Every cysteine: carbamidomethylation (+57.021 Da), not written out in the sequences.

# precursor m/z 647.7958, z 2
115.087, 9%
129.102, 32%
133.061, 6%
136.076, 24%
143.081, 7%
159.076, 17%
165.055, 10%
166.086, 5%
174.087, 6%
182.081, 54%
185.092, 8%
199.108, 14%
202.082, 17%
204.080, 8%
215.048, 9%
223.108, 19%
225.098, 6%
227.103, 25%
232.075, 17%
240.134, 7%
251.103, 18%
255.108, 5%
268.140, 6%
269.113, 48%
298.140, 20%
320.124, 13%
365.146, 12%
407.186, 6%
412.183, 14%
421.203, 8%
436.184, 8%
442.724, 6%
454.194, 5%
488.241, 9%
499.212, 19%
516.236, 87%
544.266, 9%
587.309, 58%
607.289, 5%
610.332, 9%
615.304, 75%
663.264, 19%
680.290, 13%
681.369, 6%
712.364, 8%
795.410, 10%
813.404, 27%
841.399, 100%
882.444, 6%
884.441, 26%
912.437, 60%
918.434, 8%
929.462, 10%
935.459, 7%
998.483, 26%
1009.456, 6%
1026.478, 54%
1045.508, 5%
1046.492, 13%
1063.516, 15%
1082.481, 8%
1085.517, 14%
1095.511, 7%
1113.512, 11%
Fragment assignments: b7 at 841.399, b4 at 516.236, b5 at 615.304, b8 at 912.437, a5 at 587.309, y1 at 182.081, b9 at 1026.478, y2 at 269.113, a7 at 813.404, a8 at 884.441, a9 at 998.483, internal PE at 227.103, imm Y at 136.076, internal PEA at 298.140, y6-NH3 at 663.264, b4-NH3 at 499.212, y2-H2O at 251.103, internal NS at 202.082, b2 at 232.075, y9 at 1063.516, a10 at 1085.517, internal PEAN at 412.183, internal PE-CO at 199.108, y9-NH3 at 1046.492, y6 at 680.290, y3-H2O at 365.146, b10 at 1113.512, a4 at 488.241, internal CQRV at 544.266, b7++ at 421.203, a2 at 204.080, y4-H2O at 436.184, y8-NH3 at 918.434, y8 at 935.459, internal NS-CO at 174.087, b9-NH3 at 1009.456, y4 at 454.194, y9-H2O at 1045.508
Peptide: ACQRVPEANSY
Confidence in the match: near certain
Other candidates: -
Mods: only the fixed ones
Formula: C53H83N17O19S
Monoisotopic mass: 1293.5772 Da
Precursor mass error: -0.1 ppm
Share of listed intensity explained: 80%
Cleavages seen: 8 of 10
Protein: Dihydrolipoyllysine-residue acetyltransferase component of pyruvate dehydrogenase complex, mitochondrial (dlat-1, Q19749)
Precursor neutral mass: 1293.577 Da
Order taken from the database: A1-C2, P6-E7

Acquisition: The sample was taken from Caenorhabditis elegans. Digested with chymotrypsin.